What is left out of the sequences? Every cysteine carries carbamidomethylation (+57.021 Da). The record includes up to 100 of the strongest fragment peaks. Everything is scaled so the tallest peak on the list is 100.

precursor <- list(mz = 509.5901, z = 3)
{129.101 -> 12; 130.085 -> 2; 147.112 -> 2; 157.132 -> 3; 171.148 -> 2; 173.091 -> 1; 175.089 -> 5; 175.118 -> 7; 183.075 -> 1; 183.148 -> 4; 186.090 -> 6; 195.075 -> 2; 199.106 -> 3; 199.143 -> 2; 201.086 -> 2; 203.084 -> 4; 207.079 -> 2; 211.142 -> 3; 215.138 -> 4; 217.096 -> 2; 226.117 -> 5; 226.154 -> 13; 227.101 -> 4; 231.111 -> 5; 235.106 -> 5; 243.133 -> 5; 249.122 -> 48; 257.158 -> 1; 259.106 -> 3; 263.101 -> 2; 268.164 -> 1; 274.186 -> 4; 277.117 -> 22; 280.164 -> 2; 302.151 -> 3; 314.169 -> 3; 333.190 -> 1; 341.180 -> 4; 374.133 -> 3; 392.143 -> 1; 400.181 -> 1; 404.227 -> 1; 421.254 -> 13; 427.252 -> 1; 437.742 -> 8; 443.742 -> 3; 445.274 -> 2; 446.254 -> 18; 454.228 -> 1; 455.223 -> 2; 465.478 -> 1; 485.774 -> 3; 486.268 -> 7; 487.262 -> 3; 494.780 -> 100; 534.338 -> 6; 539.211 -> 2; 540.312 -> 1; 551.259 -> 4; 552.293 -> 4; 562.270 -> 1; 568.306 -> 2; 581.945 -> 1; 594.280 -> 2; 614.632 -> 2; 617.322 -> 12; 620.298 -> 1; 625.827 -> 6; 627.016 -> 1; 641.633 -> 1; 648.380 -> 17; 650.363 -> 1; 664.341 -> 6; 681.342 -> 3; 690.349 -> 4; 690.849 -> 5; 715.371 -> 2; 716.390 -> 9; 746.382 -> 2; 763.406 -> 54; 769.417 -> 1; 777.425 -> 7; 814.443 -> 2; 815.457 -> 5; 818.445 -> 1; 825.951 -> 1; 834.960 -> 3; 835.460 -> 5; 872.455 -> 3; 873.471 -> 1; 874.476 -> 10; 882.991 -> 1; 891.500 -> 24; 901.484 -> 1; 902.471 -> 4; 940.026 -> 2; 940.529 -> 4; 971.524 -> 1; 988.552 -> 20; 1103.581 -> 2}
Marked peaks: {"y1": 175.118, "internal PK": 226.154, "internal FD-28": 235.106, "a2": 249.122, "y2-17": 257.158, "b2-18": 259.106, "internal FD": 263.101, "y2": 274.186, "b2": 277.117, "internal DPK": 341.180, "internal EFD-18": 374.133, "internal EFD": 392.143, "y3-17": 404.227, "y3": 421.254, "y7-17^2": 437.742, "y7^2": 446.254, "internal PKDN": 455.223, "y8-18^2": 485.774, "y8-17^2": 486.268, "y8^2": 494.780, "y4": 534.338, "b4": 539.211, "y9^2": 552.293, "internal PKDNL": 568.306, "y10^2": 625.827, "y5": 648.380, "y11-18^2": 681.342, "y11^2": 690.349, "y11^2 iso1": 690.849, "internal PKDNLF": 715.371, "y6-17": 746.382, "y6": 763.406, "y7-17": 874.476, "y7": 891.500, "y8-17": 971.524, "y8": 988.552, "y9": 1103.581}
First choice: FEFDPKDNLFVR (confidence 99%)
Chemical formula: C72H103N17O20; Calculated monoisotopic mass: 1525.7565 Da; Matched intensity: 69%; Bond coverage: 11 of 11; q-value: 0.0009; Neutral mass: 1525.748 Da; Peptide ends: one end was not made by the enzyme; Stretches of unproven order: none

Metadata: enzyme=trypsin. Data were collected with HCD fragmentation on Orbitrap Fusion Lumos.